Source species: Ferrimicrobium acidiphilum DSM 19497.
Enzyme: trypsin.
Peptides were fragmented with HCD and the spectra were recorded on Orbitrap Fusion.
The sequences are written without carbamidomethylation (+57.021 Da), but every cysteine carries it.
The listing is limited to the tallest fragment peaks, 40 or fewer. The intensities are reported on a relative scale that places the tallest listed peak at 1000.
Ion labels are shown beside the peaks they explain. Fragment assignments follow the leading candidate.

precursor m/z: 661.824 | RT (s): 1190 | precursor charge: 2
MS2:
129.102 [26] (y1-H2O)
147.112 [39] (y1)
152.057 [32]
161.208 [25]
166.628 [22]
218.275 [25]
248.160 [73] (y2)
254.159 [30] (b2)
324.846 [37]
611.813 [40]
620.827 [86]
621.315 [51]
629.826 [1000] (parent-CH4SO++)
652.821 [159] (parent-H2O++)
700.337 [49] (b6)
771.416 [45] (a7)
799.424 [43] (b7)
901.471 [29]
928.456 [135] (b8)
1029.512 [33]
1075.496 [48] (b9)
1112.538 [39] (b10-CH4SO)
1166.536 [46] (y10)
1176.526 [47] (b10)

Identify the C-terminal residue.
K, lysine.

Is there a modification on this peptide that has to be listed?
Yes, this peptide carries oxidation on M9.

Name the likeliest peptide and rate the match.
RPGPYEVEM[Oxidation]TK - 0.99

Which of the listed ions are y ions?
y1, y2 and y10.

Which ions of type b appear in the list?
b2, b6, b7, b8, b9 and b10.

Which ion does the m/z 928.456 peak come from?
mz=928.456; ion=b8; description=the first 8 residues (RPGPYEVE), charge 1+